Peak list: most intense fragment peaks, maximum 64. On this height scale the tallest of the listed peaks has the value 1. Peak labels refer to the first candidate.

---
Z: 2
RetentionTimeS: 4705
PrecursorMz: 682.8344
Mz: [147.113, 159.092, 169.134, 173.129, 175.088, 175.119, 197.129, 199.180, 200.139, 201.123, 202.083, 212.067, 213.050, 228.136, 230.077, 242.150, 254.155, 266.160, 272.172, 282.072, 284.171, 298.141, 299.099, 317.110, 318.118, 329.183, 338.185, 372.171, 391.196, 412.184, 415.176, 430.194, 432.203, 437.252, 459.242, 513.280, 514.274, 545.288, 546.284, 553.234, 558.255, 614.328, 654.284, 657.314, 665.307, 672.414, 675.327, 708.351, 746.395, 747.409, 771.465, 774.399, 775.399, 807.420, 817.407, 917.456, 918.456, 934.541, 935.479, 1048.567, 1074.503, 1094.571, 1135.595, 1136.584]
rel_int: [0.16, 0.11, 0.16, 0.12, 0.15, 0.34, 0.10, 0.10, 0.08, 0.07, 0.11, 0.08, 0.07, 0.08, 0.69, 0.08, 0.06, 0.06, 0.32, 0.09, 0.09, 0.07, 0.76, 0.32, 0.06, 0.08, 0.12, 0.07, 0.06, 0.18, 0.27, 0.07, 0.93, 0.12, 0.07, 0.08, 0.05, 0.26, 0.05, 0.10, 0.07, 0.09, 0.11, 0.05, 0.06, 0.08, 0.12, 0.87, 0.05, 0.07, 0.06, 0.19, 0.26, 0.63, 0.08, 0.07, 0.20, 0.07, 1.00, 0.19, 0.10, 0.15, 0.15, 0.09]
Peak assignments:
175.12  y1
432.20  y3
545.29  y4
708.35  y5
807.42  y6
935.48  y7
1048.57  y8
1135.60  y9
230.08  b2
317.11  b3
430.19  b4
558.26  b5
415.18  y3-NH3
918.46  y7-NH3
212.07  b2-H2O
213.05  b2-NH3
299.10  b3-H2O
412.18  b4-H2O
202.08  a2
173.13  int SI-CO
200.14  int QV-CO
201.12  int SI
228.14  int QV
242.15  int IQ
329.18  int SIQ
391.20  int QVY
Assignment: NDSIQVYIPC(+57.02)R 0.99
Modified residues: carbamidomethylation on C10; Calculated mass: 1363.6554 Da; Backbone bonds with an ion: 8 of 10; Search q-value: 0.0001; From protein: 1,4-alpha-glucan branching enzyme (A0A8R2GAR6); Location: 666-676; Protein's organism: Bombyx mori; Precursor neutral mass: 1363.654 Da; Stretches of unproven order: N1-D2, P9-C10

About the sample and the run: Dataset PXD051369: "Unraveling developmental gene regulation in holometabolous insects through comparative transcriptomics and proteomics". Sample from Bombyx mori. Sample conditions: material: whole animal; time: egg, freshly laid (white); stage: egg. Digestion protease: trypsin. The peptide ions were fragmented by HCD; the mass spectrometer was Orbitrap Exploris 480.